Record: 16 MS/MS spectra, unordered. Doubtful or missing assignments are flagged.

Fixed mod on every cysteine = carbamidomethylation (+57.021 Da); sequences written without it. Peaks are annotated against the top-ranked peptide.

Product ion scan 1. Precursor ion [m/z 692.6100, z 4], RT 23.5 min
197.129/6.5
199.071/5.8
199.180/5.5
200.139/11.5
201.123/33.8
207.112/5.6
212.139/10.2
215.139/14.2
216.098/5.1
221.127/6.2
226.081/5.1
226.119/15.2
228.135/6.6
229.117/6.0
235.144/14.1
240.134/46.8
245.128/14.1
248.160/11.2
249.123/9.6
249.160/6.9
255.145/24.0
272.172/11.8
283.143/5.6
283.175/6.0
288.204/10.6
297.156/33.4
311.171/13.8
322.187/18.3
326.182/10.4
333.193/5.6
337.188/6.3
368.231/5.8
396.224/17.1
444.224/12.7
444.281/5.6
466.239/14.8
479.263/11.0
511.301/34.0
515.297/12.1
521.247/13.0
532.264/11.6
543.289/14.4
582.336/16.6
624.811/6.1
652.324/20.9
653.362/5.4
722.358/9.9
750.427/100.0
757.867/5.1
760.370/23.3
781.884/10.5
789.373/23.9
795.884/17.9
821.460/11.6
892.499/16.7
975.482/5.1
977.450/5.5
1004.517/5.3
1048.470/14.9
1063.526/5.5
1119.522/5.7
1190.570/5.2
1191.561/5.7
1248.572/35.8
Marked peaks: {"750.43": "y8", "240.13": "int. AAP", "511.30": "y5", "297.16": "int. PAQ", "255.15": "y2-NH3", "760.37": "b16^2+", "795.88": "b17^2+", "396.22": "int. PAQV", "892.50": "y10", "582.34": "y6", "543.29": "b5", "245.13": "b2", "311.17": "int. AAAP", "521.25": "int. PSAHQ", "444.22": "b4", "515.30": "a5", "272.17": "y2", "821.46": "y9", "532.26": "b10^2+", "479.26": "int. PAAPAA", "326.18": "y3-NH3", "337.19": "int. PAAP", "1063.53": "b10", "653.36": "y7", "216.10": "int. ASG"}
Call: FPAQVPSAHQPSASGGAAAAAAAPAAPAAPR picked at isotope +1
Estimated confidence: 0.90
Other contenders: -

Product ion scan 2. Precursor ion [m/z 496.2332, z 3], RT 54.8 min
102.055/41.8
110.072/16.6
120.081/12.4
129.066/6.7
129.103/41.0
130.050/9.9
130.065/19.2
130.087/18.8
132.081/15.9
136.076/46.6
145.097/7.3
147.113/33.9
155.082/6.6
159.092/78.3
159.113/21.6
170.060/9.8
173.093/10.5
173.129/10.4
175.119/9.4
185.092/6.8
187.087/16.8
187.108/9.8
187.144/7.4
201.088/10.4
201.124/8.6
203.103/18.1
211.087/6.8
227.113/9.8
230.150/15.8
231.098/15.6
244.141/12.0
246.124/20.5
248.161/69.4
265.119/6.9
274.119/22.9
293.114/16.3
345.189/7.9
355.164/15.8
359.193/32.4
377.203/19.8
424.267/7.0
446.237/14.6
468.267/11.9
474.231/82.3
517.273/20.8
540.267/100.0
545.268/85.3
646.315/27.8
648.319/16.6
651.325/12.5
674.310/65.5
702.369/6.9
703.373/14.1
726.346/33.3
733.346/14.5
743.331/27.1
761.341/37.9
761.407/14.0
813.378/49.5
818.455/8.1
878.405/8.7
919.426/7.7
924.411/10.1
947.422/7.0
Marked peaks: {"540.27": "y4", "545.27": "b5", "474.23": "b4", "159.09": "immonium W", "248.16": "y2", "674.31": "b6", "813.38": "y6", "136.08": "immonium Y", "102.06": "immonium E", "129.10": "y1-H2O", "761.34": "b7", "147.11": "y1", "726.35": "y5", "359.19": "y3-H2O", "646.32": "a6", "743.33": "b7-H2O", "274.12": "int. SW", "517.27": "a5", "246.12": "int. SW-CO", "377.20": "y3", "130.09": "y1-NH3", "203.10": "int. TE-CO", "293.11": "int. YQ[Deamidated]", "355.16": "y5-NH3^2+", "230.15": "y2-H2O", "231.10": "int. TE", "446.24": "a4", "733.35": "a7", "244.14": "b2", "173.09": "int. EA-CO", "201.09": "int. EA", "924.41": "y7-H2O", "227.11": "b2-NH3", "345.19": "b3", "919.43": "a8", "947.42": "b8", "265.12": "int. YQ[Deamidated]-CO"}
Call: SRTEAESWYQ[Deamidated]TK
Estimated confidence: 0.99
Other contenders: -

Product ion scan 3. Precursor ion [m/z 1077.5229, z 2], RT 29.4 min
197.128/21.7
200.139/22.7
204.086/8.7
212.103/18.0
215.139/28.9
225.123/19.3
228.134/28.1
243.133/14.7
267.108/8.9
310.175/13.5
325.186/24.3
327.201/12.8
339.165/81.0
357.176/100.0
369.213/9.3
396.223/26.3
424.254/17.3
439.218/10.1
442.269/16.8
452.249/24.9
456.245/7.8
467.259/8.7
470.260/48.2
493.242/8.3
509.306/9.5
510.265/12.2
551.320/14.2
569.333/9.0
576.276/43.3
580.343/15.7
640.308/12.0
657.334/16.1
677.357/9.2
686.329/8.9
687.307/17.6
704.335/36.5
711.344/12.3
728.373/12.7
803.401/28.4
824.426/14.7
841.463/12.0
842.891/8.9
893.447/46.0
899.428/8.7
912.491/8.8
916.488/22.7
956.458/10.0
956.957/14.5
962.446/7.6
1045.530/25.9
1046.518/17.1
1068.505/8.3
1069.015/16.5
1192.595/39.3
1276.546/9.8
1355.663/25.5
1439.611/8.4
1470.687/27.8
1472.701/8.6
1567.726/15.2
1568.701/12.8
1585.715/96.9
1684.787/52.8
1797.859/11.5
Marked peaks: {"357.18": "b3", "1585.72": "y12", "339.17": "b3-H2O", "1684.79": "y13", "470.26": "b4", "576.28": "y4", "1192.60": "y9", "704.34": "y5", "215.14": "a2", "803.40": "y6", "228.13": "int. IN", "1470.69": "y11", "1045.53": "y8", "1355.66": "y10", "452.25": "b4-H2O", "200.14": "int. IN-CO", "916.49": "y7", "225.12": "b2-H2O", "687.31": "y5-NH3", "1069.02": "p-NH3^2+", "243.13": "b2", "956.96": "y15^2+ isotope", "551.32": "b5-H2O", "310.18": "y2", "1568.70": "y12-NH3", "327.20": "int. NLV", "1797.86": "y14", "439.22": "y3", "956.46": "y15^2+", "569.33": "b5", "842.89": "y13^2+", "686.33": "y5-H2O", "267.11": "int. HE", "899.43": "y14^2+", "1068.51": "p-H2O^2+", "962.45": "b8"}
Call: EINLVDDYFELVQHEYK
Estimated confidence: 0.99
Other contenders: -

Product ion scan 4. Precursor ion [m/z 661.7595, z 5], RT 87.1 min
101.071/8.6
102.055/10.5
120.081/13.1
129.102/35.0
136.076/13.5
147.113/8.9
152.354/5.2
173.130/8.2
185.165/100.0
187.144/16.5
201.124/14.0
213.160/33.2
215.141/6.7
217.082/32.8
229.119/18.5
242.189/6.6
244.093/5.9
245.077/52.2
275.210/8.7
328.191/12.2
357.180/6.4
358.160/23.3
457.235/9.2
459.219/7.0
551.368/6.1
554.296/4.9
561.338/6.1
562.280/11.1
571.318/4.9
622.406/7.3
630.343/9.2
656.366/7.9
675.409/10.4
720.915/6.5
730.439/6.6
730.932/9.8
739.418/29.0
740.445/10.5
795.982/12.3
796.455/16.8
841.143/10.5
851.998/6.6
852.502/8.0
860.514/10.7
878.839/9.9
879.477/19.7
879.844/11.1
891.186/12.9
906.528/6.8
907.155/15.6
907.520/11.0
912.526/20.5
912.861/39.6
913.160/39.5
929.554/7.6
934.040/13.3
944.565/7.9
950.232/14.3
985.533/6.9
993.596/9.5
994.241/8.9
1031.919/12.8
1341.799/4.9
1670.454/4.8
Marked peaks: {"185.17": "a2", "129.10": "y1-H2O", "213.16": "b2", "739.42": "y12^2+", "358.16": "int. LDE", "136.08": "immonium Y", "328.19": "b3", "102.06": "immonium E", "993.60": "b9-H2O", "457.24": "b4", "147.11": "y1", "275.21": "y2", "101.07": "immonium Q", "622.41": "y5", "357.18": "int. IEN", "551.37": "y4", "561.34": "y9^2+"}
Call: VLDELTLARADLEM[Oxidation]QIENLKEELAYLKK
Estimated confidence: 0.90
Other contenders: -

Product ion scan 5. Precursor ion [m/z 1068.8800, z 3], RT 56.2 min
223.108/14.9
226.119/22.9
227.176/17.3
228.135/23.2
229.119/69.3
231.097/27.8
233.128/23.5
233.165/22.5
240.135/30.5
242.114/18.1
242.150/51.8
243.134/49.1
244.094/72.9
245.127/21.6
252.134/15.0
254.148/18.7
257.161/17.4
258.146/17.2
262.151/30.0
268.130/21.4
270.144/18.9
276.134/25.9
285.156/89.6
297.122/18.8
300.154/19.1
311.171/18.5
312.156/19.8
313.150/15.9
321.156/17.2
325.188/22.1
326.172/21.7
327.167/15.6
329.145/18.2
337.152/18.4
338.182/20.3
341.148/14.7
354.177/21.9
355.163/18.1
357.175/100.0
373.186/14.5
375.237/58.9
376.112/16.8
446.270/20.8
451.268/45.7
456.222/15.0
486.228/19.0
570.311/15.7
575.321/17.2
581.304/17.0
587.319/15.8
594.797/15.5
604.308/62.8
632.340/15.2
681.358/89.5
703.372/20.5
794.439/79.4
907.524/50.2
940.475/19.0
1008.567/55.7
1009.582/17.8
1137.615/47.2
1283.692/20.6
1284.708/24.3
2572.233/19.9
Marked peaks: {"285.16": "b3", "681.36": "y5", "794.44": "y6", "1008.57": "y8", "907.52": "y7", "451.27": "y3", "240.14": "int. GLS-H2O", "354.18": "b4-H2O", "268.13": "b3-NH3", "1283.69": "y10", "338.18": "y2", "2572.23": "y23", "300.15": "int. ALD", "355.16": "b4-NH3", "257.16": "a3", "258.15": "int. GLS", "321.16": "y2-NH3", "632.34": "b6"}
Call: NGLSFIETSALDSTNVEAAFQTILTEIYR picked at isotope +1
Estimated confidence: 0.85
Other contenders: none of these, 0.15

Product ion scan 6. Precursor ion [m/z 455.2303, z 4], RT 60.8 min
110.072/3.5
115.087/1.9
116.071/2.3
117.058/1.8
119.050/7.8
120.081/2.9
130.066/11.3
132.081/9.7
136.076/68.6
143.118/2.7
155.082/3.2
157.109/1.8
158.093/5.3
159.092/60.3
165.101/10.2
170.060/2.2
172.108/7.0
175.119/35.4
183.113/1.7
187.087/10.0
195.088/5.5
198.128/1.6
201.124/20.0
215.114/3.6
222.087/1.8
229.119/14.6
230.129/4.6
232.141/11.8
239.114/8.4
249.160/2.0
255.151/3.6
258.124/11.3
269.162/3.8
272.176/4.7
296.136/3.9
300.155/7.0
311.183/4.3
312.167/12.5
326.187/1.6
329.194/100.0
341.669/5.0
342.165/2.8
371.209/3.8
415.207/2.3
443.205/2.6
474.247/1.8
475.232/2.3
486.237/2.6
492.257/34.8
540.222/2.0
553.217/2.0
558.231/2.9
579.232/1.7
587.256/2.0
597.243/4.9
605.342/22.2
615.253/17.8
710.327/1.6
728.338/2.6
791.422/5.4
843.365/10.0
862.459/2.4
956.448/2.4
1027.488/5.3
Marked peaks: {"329.19": "y3", "136.08": "immonium Y", "159.09": "immonium W", "175.12": "y1", "492.26": "y4", "605.34": "y5", "201.12": "int. LD-CO", "615.25": "b6", "229.12": "int. LD", "312.17": "y3-NH3", "232.14": "y2", "258.12": "int. AW", "165.10": "y3^2+", "843.37": "b8", "239.11": "b2", "300.16": "int. DLA", "195.09": "int. HG", "791.42": "y6", "158.09": "y1-NH3", "1027.49": "b10", "597.24": "b6-H2O", "230.13": "int. AW-CO", "311.18": "y3-H2O", "296.14": "b3", "371.21": "int. LAW", "215.11": "y2-NH3", "110.07": "immonium H", "155.08": "int. PG", "120.08": "immonium F", "558.23": "b5", "728.34": "b7", "486.24": "int. DLAW", "443.21": "b4", "956.45": "b9", "862.46": "y7", "415.21": "a4", "475.23": "y4-NH3", "540.22": "b5-H2O", "587.26": "a6", "474.25": "y4-H2O", "157.11": "y1-H2O", "710.33": "b7-H2O"}
Call: THGFDGLDLAWLYPGR
Estimated confidence: 0.99
Other contenders: -

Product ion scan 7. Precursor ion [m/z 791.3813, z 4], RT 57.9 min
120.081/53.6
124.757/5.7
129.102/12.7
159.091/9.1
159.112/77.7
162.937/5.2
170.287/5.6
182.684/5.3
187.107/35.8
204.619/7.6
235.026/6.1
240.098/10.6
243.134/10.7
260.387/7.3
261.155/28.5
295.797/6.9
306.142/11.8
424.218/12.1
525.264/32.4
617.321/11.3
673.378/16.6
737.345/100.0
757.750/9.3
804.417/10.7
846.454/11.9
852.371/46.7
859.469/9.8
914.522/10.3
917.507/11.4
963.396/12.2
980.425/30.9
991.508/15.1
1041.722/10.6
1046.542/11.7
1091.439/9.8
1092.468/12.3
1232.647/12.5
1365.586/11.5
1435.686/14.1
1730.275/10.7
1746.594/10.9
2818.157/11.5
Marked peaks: {"737.35": "y6", "159.11": "a2", "120.08": "immonium F", "852.37": "y7", "187.11": "b2", "525.26": "y4", "980.43": "y8", "261.16": "y2", "129.10": "y1-H2O", "963.40": "y8-NH3", "424.22": "y3", "306.14": "int. FSA", "1365.59": "y11", "243.13": "int. LE", "859.47": "b8", "159.09": "immonium W"}
Call: SVASSKLWMLEFSAFLEQQQDPDTYNK
Estimated confidence: 0.90
Other contenders: -

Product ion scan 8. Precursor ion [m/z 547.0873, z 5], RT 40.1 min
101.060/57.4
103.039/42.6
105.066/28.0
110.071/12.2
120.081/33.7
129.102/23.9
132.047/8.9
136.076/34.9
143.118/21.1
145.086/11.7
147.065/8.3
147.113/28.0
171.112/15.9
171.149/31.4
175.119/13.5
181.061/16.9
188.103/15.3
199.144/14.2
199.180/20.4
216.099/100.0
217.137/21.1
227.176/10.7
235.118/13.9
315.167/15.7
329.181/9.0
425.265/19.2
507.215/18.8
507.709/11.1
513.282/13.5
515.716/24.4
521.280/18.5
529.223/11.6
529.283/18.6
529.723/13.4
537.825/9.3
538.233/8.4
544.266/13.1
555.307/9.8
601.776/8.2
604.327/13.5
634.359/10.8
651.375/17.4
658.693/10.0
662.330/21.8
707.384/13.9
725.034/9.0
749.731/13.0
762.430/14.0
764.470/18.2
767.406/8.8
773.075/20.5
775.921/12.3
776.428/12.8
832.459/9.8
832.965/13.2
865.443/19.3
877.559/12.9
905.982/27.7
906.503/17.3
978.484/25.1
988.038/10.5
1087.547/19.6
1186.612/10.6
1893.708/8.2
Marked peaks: {"216.10": "b2", "136.08": "immonium Y", "120.08": "immonium F", "905.98": "y15^2+", "662.33": "y11^2+", "773.08": "y20^3+", "425.27": "y3", "315.17": "b3", "188.10": "a2", "175.12": "y1", "604.33": "y15^3+", "832.97": "y14^2+ isotope", "544.27": "y9^2+", "776.43": "y13^2+ isotope", "775.92": "y13^2+", "110.07": "immonium H", "1186.61": "y10", "658.69": "y16^3+", "555.31": "y14^3+", "832.46": "y14^2+", "329.18": "int. VAGT", "767.41": "y13-NH3^2+"}
Call: SQVVAGTNYFIKVHVGDEDFVHLR picked at isotope +1
Estimated confidence: 0.90
Other contenders: -

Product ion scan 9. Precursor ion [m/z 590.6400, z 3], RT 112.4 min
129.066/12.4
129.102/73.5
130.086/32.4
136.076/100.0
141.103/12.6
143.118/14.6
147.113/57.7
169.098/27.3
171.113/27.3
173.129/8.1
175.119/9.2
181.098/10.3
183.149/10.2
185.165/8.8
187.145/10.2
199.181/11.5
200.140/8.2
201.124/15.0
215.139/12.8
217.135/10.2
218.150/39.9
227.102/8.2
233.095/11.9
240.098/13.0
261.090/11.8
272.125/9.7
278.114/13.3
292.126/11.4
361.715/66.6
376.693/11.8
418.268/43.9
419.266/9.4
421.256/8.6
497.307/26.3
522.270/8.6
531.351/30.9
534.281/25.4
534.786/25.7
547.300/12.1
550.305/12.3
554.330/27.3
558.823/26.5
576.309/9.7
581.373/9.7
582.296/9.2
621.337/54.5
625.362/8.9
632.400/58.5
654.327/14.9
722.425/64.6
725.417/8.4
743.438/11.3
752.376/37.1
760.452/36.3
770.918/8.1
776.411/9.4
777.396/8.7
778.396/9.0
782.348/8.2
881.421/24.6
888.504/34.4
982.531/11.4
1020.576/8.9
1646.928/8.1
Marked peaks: {"129.10": "y1-H2O", "632.40": "y6", "147.11": "y1", "621.34": "b6", "418.27": "y4", "218.15": "y2", "752.38": "b7", "760.45": "y7", "130.09": "y1-NH3", "531.35": "y5", "171.11": "b2", "881.42": "b8", "201.12": "y2-NH3", "143.12": "a2", "550.31": "b5", "376.69": "b7^2+", "743.44": "y7-NH3", "421.26": "b4", "200.14": "y2-H2O"}
Call: VAIHEAMEQQTISIAK picked at isotope +1
Estimated confidence: 0.75
Other contenders: VAIHEAMEQ[Deamidated]QTISIAK, 0.15
Deamidation and a 13C precursor both add about 1 Da.

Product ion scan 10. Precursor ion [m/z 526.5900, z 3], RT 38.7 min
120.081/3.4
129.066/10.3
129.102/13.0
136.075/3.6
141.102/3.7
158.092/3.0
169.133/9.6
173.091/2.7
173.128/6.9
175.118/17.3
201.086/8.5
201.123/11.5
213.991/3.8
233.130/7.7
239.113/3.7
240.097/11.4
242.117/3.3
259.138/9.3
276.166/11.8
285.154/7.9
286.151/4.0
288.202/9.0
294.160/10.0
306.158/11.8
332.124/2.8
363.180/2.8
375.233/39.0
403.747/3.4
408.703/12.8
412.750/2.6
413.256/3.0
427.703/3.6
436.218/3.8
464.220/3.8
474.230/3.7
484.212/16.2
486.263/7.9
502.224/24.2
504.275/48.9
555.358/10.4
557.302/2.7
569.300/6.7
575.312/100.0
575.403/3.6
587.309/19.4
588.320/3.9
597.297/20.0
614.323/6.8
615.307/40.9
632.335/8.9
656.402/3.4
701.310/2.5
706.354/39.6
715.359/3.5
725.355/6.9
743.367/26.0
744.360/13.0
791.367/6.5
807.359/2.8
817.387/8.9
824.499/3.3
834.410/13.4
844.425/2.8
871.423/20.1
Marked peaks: {"575.31": "y5", "504.28": "y4", "615.31": "b5", "706.35": "y6", "375.23": "y3", "743.37": "b6", "502.22": "b4", "871.42": "b7", "597.30": "b5-H2O", "587.31": "a5", "175.12": "y1", "484.21": "b4-H2O", "834.41": "y7", "408.70": "y7-H2O^2+", "276.17": "y2", "201.12": "int. SL", "259.14": "y2-NH3", "817.39": "y7-NH3", "201.09": "int. AE", "486.26": "y4-H2O", "173.13": "int. SL-CO", "725.36": "b6-H2O", "286.15": "b2", "436.22": "b7^2+", "474.23": "a4", "427.70": "b7-NH3^2+", "715.36": "y12-H2O^2+", "158.09": "y1-NH3", "363.18": "b6-H2O^2+", "332.12": "int. MAE", "173.09": "int. AE-CO", "557.30": "y5-H2O"}
Call: ERESLQQMAEVTR picked at isotope +1
Estimated confidence: 0.90
Other contenders: -

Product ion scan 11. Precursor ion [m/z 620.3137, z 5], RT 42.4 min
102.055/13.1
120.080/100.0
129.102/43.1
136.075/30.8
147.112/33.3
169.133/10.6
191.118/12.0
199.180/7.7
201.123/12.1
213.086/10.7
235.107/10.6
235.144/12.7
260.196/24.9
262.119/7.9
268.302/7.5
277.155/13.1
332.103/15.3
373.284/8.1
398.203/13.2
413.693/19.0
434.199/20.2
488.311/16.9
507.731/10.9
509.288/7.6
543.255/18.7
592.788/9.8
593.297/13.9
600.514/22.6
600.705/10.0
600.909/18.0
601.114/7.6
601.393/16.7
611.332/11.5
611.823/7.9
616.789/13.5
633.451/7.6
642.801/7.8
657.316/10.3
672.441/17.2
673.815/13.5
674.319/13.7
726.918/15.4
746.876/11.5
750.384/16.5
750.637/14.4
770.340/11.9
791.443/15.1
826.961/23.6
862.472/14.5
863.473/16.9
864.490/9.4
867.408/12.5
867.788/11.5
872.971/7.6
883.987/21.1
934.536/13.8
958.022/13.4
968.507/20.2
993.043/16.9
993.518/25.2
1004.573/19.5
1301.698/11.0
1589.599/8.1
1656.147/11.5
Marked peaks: {"120.08": "immonium F", "129.10": "y1-H2O", "147.11": "y1", "260.20": "y2", "826.96": "y14^2+", "883.99": "y15^2+", "672.44": "y6", "488.31": "y4", "993.04": "y17^2+", "601.39": "y5", "726.92": "y12^2+", "791.44": "y13^2+", "934.54": "y8", "102.06": "immonium E", "867.79": "y22^3+", "169.13": "a2", "657.32": "b12-H2O^2+", "592.79": "b11^2+", "373.28": "y3"}
Call: VPDGKPENEFAFNAEFKDKDFAIDIIK
Estimated confidence: 0.90
Other contenders: -

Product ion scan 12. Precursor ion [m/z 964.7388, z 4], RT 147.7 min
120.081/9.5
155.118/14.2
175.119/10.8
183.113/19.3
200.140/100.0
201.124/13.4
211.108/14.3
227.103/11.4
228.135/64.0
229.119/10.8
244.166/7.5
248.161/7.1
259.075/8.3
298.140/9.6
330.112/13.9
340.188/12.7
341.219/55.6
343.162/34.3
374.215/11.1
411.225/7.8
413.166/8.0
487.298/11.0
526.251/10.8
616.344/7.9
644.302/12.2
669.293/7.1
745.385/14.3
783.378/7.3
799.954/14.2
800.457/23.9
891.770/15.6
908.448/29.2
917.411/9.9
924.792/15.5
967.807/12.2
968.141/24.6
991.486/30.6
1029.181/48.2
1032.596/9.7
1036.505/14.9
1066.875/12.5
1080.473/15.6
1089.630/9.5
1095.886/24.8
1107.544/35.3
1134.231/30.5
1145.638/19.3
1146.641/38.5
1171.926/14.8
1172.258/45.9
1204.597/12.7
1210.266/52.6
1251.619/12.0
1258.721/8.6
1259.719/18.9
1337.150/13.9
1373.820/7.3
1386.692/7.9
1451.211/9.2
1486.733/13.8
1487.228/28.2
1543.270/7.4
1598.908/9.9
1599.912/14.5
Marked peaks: {"200.14": "a2", "228.14": "b2", "1210.27": "y31^3+", "1029.18": "y26^3+", "1172.26": "y30^3+ isotope", "343.16": "b3", "991.49": "y25^3+", "1134.23": "y29^3+", "1487.23": "y25^2+ isotope", "1095.89": "y28^3+", "968.14": "y24^3+ isotope", "183.11": "int. SI-H2O", "891.77": "y22^3+", "924.79": "y23^3+", "1171.93": "y30^3+", "211.11": "b2-NH3", "1337.15": "y22^2+", "1486.73": "y25^2+", "201.12": "int. SI", "1066.88": "y27^3+", "967.81": "y24^3+", "229.12": "int. LD", "1451.21": "y24^2+", "1386.69": "y23^2+", "1543.27": "y26^2+", "248.16": "y2"}
Call: NLDLDSIIAEVKAQYEEIAQ[Deamidated]RSRAEAESWYQTK
Estimated confidence: 0.30
Other contenders: NLDLDSIIAEVKAQ[Deamidated]YEEIAQRSRAEAESWYQTK, 0.30; NLDLDSIIAEVKAQYEEIAQRSRAEAESWYQ[Deamidated]TK, 0.25
Localization is not certain.

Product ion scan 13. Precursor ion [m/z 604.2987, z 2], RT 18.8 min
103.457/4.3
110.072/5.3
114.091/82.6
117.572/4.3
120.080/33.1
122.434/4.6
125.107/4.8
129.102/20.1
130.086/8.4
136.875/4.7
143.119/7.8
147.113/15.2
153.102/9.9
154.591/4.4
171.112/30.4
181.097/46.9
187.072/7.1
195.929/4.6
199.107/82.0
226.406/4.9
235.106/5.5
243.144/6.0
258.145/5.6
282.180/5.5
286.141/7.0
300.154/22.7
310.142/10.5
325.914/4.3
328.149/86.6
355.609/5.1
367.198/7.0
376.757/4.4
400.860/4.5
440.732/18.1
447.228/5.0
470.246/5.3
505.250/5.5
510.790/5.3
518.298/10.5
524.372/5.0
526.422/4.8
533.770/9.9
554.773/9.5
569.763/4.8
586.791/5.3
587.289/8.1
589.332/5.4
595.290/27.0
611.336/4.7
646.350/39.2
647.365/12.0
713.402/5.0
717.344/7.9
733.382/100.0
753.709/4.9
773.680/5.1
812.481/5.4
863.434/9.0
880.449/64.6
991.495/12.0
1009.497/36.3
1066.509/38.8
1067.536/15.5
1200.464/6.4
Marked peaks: {"733.38": "y7", "328.15": "b3", "114.09": "a1", "199.11": "b2", "880.45": "y8", "181.10": "b2-H2O", "646.35": "y6", "1066.51": "y10", "1009.50": "y9", "120.08": "immonium F", "171.11": "a2", "595.29": "p-H2O^2+", "300.15": "a3", "129.10": "y1-H2O", "440.73": "y8^2+", "147.11": "y1", "991.50": "y9-H2O", "518.30": "y4", "310.14": "b3-H2O", "533.77": "y10^2+", "863.43": "y8-NH3", "130.09": "y1-NH3", "187.07": "int. GE", "367.20": "y7^2+", "243.14": "int. NK", "258.15": "y2-H2O", "235.11": "int. FS", "505.25": "y9^2+", "589.33": "y5"}
Call: [Acetyl]-VGEFSGANKEK
Estimated confidence: 0.99
Other contenders: -

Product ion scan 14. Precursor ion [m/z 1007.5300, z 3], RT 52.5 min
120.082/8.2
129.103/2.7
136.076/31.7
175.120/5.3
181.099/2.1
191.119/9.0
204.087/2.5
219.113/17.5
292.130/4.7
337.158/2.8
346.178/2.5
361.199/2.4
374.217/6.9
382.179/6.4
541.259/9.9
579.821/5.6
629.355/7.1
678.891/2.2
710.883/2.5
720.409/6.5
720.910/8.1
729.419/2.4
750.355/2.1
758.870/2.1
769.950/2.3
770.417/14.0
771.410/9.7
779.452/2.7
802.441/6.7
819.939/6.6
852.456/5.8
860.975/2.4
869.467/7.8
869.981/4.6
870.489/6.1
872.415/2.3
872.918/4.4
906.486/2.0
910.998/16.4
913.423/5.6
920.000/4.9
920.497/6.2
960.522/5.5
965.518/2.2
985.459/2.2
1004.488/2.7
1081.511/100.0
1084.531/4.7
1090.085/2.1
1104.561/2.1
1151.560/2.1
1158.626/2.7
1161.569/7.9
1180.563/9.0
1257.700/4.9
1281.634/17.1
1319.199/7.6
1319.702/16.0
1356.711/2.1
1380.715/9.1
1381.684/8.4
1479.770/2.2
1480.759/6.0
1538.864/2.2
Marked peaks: {"1081.51": "y9", "136.08": "immonium Y", "1281.63": "y11", "541.26": "y9^2+", "771.41": "b14^2+", "1380.72": "y12", "1180.56": "y10", "120.08": "immonium F", "374.22": "y3", "382.18": "int. AYF", "870.49": "b16^2+", "913.42": "y7", "175.12": "y1", "1479.77": "y13", "750.36": "y6"}
Call: [Acetyl]-ETAEAYLGKKVTHAVVTVPAYFNDAQR
Estimated confidence: 0.90
Other contenders: -

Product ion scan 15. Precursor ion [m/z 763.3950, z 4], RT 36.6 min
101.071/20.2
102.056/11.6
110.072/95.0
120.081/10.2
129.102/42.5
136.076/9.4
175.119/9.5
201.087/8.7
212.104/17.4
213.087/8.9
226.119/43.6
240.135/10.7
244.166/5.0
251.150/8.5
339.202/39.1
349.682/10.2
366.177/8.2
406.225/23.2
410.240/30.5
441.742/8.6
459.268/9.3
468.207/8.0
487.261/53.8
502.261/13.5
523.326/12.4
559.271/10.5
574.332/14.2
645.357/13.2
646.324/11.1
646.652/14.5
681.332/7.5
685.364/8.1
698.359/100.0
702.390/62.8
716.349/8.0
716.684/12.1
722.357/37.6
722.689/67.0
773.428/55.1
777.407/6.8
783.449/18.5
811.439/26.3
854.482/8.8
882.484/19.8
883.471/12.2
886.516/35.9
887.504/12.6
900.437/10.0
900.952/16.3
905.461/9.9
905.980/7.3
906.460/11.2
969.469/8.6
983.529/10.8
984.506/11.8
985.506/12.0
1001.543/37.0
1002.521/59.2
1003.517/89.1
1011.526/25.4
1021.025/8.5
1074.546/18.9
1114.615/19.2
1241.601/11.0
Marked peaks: {"698.36": "b7", "110.07": "immonium H", "722.69": "b20^3+ isotope", "702.39": "y7", "773.43": "y8", "487.26": "b5", "129.10": "y1-H2O", "722.36": "b20^3+", "1001.54": "y10", "886.52": "y9", "811.44": "b8", "1011.53": "b10", "406.23": "b8^2+", "882.48": "b9", "1114.62": "y11", "783.45": "a8", "212.10": "int. PN", "574.33": "y5", "645.36": "y6", "985.51": "y10-NH3 isotope", "984.51": "y10-NH3", "102.06": "immonium E", "646.32": "b18^3+", "1241.60": "b12", "983.53": "y10-H2O", "349.68": "b7^2+", "900.44": "b17^2+", "905.46": "y17^2+", "459.27": "a5", "854.48": "a9", "201.09": "int. AE", "441.74": "b9^2+", "251.15": "int. HL", "366.18": "int. HLD", "685.36": "b13^2+", "681.33": "b7-NH3", "244.17": "y2"}
Call: RTASAPNLAETEKETAEHLDLAGASSRPK
Estimated confidence: 0.99
Other contenders: -

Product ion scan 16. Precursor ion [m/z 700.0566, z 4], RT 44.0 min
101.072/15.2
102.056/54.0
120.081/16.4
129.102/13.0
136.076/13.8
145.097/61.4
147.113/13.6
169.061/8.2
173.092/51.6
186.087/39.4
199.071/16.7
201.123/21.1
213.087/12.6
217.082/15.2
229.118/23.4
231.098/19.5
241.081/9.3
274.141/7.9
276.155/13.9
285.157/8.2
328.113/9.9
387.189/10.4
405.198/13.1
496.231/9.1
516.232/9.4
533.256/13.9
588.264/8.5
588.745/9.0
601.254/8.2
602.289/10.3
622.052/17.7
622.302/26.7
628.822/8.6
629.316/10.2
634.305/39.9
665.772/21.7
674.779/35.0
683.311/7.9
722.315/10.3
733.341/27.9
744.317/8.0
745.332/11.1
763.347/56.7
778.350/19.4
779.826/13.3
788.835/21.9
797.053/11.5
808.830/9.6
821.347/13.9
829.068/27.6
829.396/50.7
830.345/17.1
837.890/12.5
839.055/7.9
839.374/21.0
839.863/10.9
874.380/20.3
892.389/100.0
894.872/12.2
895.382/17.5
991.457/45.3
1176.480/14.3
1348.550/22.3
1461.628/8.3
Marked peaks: {"892.39": "y7", "145.10": "a2", "763.35": "y6", "102.06": "immonium E", "173.09": "b2", "991.46": "y8", "634.31": "y5", "674.78": "b12^2+", "229.12": "int. ID", "1348.55": "b12", "788.84": "b14^2+", "665.77": "b12-H2O^2+", "201.12": "int. ID-CO", "874.38": "y7-H2O", "231.10": "int. TE", "830.35": "b15-H2O^2+", "199.07": "int. TD-H2O", "101.07": "immonium Q", "217.08": "int. TD", "276.16": "y2", "533.26": "y4", "147.11": "y1", "779.83": "b14-H2O^2+", "405.20": "y3", "129.10": "y1-H2O", "213.09": "int. TE-H2O", "894.87": "b16-H2O^2+", "745.33": "y6-H2O", "387.19": "y3-H2O", "722.32": "b13-H2O^2+", "516.23": "y4-NH3", "496.23": "y8^2+", "1461.63": "b13", "601.25": "b11-H2O^2+", "274.14": "b3"}
Call: TATDSDERIDDEIDTEVEETQEEK
Estimated confidence: 0.99
Other contenders: -

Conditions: The sample derives from Homo sapiens. The enzyme used for digestion was trypsin. Precursors were fragmented using HCD.